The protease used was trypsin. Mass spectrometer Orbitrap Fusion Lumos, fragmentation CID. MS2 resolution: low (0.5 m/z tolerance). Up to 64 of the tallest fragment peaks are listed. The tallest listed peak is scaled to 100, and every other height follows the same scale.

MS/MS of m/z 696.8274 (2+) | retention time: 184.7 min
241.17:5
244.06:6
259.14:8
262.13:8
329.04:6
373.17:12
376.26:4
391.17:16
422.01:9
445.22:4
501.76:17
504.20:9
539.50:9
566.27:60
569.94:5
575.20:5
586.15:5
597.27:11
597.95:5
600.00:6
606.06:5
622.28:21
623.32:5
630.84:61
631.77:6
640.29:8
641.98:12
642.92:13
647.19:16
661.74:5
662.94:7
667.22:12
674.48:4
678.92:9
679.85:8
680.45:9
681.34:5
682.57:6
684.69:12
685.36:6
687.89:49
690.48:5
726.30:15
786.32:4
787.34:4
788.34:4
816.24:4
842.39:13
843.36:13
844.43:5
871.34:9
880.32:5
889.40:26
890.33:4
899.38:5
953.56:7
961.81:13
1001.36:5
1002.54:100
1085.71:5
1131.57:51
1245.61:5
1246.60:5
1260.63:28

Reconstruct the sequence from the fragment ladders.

The 2+ precursor ion, m/z 696.8274, has neutral mass 1391.640 Da.

Reading the y ions from the C-terminus, with water plus a proton (19.018) as the start:
y2 262.13: +243.11 = a mass that would fit D + Q, or E + N, or G + W, or R + S
y3 391.17: +129.04 = E
y4 504.20: +113.03 = L/I
y5 667.22: +163.02 = Y
Last y ion to whole peptide (MH+): 725.43 = an open gap

b series, N-terminal end first, starting from the mass of a proton (1.007):
b ion 597.27: +596.26 = an open gap
b ion 726.30: +129.03 = E
b ion 889.40: +163.10 = Y
b ion 1002.54: +113.14 = L/I
b ion 1131.57: +129.03 = E
b ion 1260.63: +129.06 = E
The last b ion falls 114.01 short of MH+ minus water, which corresponds to N

That gives [gap 596.26]EYLEEN; these steps do not settle the rest. Mass does not tell L from I, so L stands for either.

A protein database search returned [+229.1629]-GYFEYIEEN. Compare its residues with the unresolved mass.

596.26: [+229.1629]-GYF, 596.316 by calculation
The peptide's calculated mass is 1391.645 Da.

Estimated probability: 99%
Fragment ions:
  244.06 y2-H2O
  259.14 a1
  262.13 y2
  373.17 y3-H2O
  391.17 y3
  504.20 y4
  597.27 b3
  667.22 y5
  687.89 parent-H2O++
  726.30 b4
  871.34 b5-H2O
  889.40 b5
  890.33 b5 isotope
  1002.54 b6
  1131.57 b7
  1260.63 b8